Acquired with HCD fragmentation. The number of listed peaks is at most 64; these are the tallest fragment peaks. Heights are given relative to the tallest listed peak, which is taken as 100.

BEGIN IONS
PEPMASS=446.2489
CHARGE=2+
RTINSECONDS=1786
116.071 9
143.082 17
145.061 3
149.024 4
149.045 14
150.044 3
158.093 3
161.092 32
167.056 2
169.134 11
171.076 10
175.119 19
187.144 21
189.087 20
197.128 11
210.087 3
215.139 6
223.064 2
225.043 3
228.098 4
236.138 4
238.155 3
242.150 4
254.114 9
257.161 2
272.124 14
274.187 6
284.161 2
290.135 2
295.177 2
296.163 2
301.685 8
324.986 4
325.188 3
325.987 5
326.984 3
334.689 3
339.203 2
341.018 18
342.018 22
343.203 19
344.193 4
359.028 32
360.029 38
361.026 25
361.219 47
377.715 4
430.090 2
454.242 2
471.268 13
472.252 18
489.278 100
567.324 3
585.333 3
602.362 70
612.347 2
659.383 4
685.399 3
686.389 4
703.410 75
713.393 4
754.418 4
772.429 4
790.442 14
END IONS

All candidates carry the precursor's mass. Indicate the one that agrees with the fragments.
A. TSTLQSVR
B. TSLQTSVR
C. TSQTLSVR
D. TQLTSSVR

Final answer: A, TSTLQSVR. Matches (b and y ions) = 10 for A, 6 for B, 6 for C and 5 for D.

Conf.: 99%
Fragment annotation:
y1: 175.12
y2: 274.19
y3: 361.22
y4: 489.28
y5: 602.36
y5^2+: 301.69
y6: 703.41
y7: 790.44
b2: 189.09
b3: 290.14
y1-NH3: 158.09
y2-NH3: 257.16
y3-NH3: 344.19
y4-H2O: 471.27
y4-NH3: 472.25
y4-H2O^2+: 236.14
y5-NH3: 585.33
y6-H2O: 685.40
y6-NH3: 686.39
y7-H2O: 772.43
b2-H2O: 171.08
b3-H2O: 272.12
a2: 161.09
TL-CO internal: 187.14
TL-H2O internal: 197.13
TL internal: 215.14
LQ internal: 242.15